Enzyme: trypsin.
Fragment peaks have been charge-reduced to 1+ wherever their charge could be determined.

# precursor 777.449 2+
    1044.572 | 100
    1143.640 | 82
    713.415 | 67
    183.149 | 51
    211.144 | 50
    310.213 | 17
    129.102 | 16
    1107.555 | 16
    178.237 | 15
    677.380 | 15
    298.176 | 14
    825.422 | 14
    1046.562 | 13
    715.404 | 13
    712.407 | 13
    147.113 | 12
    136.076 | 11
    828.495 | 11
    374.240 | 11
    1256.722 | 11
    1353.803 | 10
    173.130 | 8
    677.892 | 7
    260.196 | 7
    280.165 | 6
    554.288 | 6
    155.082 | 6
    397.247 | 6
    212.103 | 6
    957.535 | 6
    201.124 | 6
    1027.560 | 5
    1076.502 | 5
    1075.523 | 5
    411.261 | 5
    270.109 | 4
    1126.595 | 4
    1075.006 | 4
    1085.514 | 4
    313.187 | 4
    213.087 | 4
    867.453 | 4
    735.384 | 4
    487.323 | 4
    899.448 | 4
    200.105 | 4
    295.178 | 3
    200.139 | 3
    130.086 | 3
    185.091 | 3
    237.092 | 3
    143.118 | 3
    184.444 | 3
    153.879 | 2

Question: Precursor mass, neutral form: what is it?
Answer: A neutral mass of 1552.883 Da follows from (m/z − 1.00728) × 2.

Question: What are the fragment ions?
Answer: y1-H2O = 129.102, y1-NH3 = 130.086, y1 = 147.113, a2 = 173.130, internal-PL-CO = 183.149, internal-SP = 185.091, b2 = 201.124, internal-PL = 211.144, y2 = 260.196, b3-H2O = 280.165, b3 = 298.176, internal-PLV = 310.213, y3 = 374.240, internal-SPLV = 397.247, b4 = 411.261, y4 = 487.323, y6 = 715.404, y7 = 828.495, y8 = 957.535, y9 = 1044.572, y10 = 1143.640, y11 = 1256.722

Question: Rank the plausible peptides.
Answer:
1. LSPLVSELNNLNLK, very high, 99%

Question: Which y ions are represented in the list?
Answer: y1, y2, y3, y4, y6, y7, y8, y9, y10 and y11.